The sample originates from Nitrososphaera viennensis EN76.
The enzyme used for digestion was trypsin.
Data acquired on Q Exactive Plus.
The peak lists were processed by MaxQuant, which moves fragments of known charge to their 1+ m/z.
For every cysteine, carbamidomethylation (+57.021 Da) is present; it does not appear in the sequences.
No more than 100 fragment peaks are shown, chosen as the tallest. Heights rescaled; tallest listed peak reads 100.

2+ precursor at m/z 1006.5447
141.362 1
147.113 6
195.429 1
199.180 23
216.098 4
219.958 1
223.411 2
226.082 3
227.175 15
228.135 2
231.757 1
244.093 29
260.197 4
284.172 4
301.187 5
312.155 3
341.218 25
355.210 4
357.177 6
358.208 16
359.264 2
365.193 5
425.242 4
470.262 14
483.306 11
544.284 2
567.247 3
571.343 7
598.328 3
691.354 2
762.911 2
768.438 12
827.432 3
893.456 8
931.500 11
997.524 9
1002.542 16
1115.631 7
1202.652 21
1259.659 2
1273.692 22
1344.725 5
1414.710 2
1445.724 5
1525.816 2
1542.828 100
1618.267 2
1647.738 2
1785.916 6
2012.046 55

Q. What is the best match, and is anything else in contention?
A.
* IINEPTAASLAYGLDKAHK (confident)

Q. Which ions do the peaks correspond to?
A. 147.113 (y1), 199.180 (a2), 216.098 (internal-NE-CO), 226.082 (internal-NE-H2O), 227.175 (b2), 228.135 (internal-IN), 244.093 (internal-NE), 284.172 (y2), 341.218 (b3), 355.210 (y3), 357.177 (internal-INE), 470.262 (b4), 483.306 (y4), 598.328 (y5), 762.911 (y15-H2O(2+)), 768.438 (y7), 827.432 (y16-H2O(2+)), 893.456 (y17(2+)), 931.500 (y8), 1002.542 (y9), 1115.631 (y10), 1202.652 (y11), 1273.692 (y12), 1344.725 (y13), 1525.816 (y15-NH3), 1542.828 (y15), 1785.916 (y17)

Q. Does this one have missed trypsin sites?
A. After K16; 1 in total.

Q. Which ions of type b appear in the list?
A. b2, b3 and b4.